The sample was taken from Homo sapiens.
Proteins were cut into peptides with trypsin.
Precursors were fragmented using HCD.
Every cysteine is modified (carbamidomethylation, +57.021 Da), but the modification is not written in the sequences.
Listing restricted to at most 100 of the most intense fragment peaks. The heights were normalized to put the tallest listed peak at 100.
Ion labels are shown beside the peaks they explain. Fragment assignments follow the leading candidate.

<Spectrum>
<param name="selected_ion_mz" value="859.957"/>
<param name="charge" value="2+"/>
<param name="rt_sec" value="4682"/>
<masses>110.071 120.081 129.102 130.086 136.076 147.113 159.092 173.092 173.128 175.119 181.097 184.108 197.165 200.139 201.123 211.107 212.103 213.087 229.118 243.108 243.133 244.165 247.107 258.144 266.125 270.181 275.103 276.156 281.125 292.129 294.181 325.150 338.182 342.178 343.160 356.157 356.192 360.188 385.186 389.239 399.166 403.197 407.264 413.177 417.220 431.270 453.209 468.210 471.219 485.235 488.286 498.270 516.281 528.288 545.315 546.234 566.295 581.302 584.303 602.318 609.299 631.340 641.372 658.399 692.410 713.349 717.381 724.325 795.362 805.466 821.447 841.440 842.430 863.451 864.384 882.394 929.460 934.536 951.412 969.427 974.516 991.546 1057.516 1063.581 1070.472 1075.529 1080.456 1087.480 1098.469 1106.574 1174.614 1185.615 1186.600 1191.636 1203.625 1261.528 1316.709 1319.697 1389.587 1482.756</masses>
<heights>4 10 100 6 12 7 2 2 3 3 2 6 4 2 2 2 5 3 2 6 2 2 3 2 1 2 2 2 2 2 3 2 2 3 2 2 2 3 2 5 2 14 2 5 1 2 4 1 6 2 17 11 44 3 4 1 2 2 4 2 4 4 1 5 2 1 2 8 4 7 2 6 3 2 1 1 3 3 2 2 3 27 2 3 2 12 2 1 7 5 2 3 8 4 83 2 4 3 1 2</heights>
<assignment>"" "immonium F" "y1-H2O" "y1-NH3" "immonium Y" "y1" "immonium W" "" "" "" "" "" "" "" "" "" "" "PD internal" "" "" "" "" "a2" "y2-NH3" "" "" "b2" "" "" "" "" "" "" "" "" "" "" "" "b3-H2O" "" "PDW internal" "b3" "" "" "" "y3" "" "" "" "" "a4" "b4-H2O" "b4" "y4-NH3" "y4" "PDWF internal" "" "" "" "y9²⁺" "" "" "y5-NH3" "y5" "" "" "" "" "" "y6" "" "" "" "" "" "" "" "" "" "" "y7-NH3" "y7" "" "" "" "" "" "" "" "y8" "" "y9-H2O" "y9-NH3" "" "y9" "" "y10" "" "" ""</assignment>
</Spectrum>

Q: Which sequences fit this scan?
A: [Gln->pyro-Glu]-QYKIPDWFLNRQK
Certainty: 0.99